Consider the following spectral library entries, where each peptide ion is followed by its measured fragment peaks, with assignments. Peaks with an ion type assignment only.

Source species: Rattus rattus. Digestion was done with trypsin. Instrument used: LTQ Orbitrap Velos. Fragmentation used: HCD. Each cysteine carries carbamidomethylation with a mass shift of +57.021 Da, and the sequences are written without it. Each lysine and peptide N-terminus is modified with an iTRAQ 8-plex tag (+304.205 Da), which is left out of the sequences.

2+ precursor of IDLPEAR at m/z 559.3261
112.087	16	immonium R-NH3
157.108	6	y(1)-H2O+
158.092	49	y(1)-NH3+
175.119	100	y(1)+
183.149	7	int LP-CO
199.108	40	int PE-CO
211.144	7	int LP
227.102	63	int PE
229.131	21	y(2)-NH3+
246.156	96	y(2)+
298.140	27	int PEA
305.209	7	intact tag
375.197	10	y(3)+
418.294	11	b(1)+
455.225	26	y(4)-NH3+
472.251	21	y(4)+
533.320	41	b(2)+
585.336	28	y(5)+
Probability: 99%